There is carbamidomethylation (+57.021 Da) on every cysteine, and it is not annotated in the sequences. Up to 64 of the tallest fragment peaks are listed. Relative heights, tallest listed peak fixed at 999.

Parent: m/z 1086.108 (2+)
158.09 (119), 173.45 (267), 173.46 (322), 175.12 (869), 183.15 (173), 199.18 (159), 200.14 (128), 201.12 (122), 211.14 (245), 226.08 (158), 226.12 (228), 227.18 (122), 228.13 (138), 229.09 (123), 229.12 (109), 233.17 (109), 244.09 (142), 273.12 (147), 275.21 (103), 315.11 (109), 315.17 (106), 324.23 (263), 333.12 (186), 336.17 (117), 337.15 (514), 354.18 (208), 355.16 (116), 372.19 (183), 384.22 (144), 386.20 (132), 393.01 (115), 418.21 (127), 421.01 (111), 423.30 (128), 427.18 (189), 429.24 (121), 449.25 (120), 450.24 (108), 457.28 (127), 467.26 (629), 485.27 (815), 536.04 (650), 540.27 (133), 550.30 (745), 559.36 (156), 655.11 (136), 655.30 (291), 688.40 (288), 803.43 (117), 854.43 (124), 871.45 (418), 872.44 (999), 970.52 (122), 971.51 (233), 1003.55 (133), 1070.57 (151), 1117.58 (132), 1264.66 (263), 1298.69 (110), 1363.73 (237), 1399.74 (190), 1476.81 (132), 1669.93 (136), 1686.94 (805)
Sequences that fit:
- ENKLPIIVFNSLDEGNLKK	99%
Matched intensity: 35%
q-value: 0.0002
Protein: Uridylate kinase (pyrH, Q8R6G5)
Position in protein: 207-225
Species: Fusobacterium nucleatum
Ions assigned: [(226.08, "b2-18"), (244.09, "b2"), (275.21, "y2"), (315.17, "internal-NSL"), (324.23, "internal-LPI"), (354.18, "b3-18"), (355.16, "b3-17"), (372.19, "b3"), (423.30, "internal-PIIV"), (457.28, "a4"), (467.26, "b4-18"), (485.27, "b4"), (559.36, "y5"), (688.40, "y6"), (803.43, "y7"), (1003.55, "y9"), (1117.58, "y10"), (1264.66, "y11"), (1363.73, "y12"), (1476.81, "y13"), (1669.93, "y15-17"), (1686.94, "y15")]

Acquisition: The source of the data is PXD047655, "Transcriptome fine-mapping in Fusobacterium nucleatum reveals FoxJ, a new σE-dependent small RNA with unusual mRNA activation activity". The analysed material came from Fusobacterium nucleatum subsp. nucleatum ATCC 23726. Recorded for this sample: strain: ATCC 23726; material: cells; genome: NZ_CP028109.1. The protease here was trypsin. Instrument = Orbitrap Fusion; fragmentation = HCD.